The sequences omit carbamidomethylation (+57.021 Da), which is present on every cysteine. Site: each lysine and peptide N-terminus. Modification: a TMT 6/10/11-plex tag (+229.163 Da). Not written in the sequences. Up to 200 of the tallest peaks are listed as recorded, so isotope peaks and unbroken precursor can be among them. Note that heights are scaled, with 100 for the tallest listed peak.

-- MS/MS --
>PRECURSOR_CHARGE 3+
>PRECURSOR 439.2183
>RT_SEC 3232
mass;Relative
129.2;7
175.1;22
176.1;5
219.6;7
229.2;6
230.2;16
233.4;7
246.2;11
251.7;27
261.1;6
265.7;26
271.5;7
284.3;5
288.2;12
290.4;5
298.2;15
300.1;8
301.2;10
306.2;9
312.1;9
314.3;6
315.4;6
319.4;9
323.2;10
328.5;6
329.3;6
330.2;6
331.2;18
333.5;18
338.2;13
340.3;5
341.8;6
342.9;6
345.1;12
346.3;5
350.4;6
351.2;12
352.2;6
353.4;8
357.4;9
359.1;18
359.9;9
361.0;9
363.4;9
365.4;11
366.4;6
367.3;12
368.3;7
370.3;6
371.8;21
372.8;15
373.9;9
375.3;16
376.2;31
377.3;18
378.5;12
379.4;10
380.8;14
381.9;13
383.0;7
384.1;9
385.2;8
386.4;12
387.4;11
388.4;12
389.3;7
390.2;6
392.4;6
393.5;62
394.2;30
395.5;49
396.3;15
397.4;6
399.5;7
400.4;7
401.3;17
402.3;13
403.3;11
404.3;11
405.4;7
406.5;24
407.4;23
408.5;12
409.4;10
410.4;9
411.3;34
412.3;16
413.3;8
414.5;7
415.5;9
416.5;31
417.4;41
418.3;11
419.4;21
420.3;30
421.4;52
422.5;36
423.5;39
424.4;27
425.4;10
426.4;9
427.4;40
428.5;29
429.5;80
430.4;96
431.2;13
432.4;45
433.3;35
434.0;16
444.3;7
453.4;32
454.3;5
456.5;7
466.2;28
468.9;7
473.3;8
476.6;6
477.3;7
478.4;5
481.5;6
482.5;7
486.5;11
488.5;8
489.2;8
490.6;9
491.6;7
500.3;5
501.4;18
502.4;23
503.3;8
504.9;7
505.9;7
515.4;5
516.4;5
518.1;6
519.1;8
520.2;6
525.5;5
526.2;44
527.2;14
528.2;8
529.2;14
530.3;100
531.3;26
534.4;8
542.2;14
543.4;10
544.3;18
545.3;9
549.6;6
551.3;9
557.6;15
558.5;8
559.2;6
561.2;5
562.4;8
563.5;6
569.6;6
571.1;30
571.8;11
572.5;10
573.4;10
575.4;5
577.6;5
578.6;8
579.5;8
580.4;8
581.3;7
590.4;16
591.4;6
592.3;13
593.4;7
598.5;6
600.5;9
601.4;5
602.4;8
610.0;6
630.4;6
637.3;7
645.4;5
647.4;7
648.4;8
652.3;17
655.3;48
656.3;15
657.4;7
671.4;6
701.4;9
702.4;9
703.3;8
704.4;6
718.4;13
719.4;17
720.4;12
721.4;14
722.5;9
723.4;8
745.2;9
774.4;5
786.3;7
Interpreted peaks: 175.1: y1 +R | 312.1: y2 +H | 411.3: y3 +V | 526.2: y4 +D | 655.3: y5 +E | 786.3: y6 +M | 393.5: y6^2 | 530.3: b2 +YH | 453.4: b5^2 +MED | 527.2: y4 13C | 531.3: b2 13C | 656.3: y5 13C
Sequence: YHMEDVHR (confidence 99%)
Mass error: -0.9 ppm; Explained intensity: 15%; Bond coverage: 6 of 7; Protein: Dihydroxy-acid dehydratase (ilvD, Q31QL1); Position in protein: 321-328; Taxon: Synechococcus elongatus; Measured neutral mass: 1314.633 Da; Order not shown by the fragments: Y1-H2

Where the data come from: Material from Synechococcus elongatus PCC 7942 = FACHB-805 was analysed. Sample conditions: strain: PCC 7942; time: dawn; extract: soluble supernatant fraction. The digestion used trypsin. How were the spectra acquired? On Orbitrap Fusion Lumos, using CID. Fragment m/z values are accurate only to about 0.5.